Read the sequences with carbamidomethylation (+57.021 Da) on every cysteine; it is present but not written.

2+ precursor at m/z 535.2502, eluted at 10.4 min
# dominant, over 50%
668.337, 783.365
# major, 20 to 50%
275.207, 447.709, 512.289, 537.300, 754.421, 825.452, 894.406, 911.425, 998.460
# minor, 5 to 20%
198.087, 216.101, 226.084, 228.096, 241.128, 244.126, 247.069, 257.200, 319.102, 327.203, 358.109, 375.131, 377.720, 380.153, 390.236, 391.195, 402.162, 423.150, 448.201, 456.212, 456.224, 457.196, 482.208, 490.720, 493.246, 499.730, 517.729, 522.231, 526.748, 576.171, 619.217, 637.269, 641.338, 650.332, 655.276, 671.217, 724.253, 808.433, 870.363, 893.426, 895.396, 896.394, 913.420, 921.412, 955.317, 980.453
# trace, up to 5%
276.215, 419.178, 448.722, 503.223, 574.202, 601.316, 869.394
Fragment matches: 244.13: internal DK | 275.21: y2 | 375.13: internal QDM | 390.24: y3 | 391.20: internal FDK | 402.16: b4 | 447.71: y7-NH3²⁺ | 456.22: y7²⁺ | 490.72: y8-H2O²⁺ | 499.73: y8²⁺ | 526.75: parent-NH3²⁺ | 537.30: y4 | 650.33: y5-H2O | 668.34: y5 | 783.37: y6 | 893.43: y7-H2O | 894.41: y7-NH3 | 911.43: y7 | 980.45: y8-H2O | 998.46: y8
Matches:
1. ASQDMFDKK: 99%
Elemental formula: C45H72N12O16S | Error: -4.8 ppm | Cleavages seen: 7 of 8 | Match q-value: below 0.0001 | Source protein: Hydroxymethylglutaryl-CoA synthase, mitochondrial (HMGCS2, P54868) | Location: 359-367 | Neutral mass: 1068.486 Da

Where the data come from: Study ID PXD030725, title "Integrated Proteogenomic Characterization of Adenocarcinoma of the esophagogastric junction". Sampled organism(s): Homo sapiens. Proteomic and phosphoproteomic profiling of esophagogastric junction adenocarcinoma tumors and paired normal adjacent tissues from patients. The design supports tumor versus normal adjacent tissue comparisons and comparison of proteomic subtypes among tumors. Conditions of this sample: material: esophagogastric junction tissue. Protease used: trypsin. The spectra were recorded on autoflex.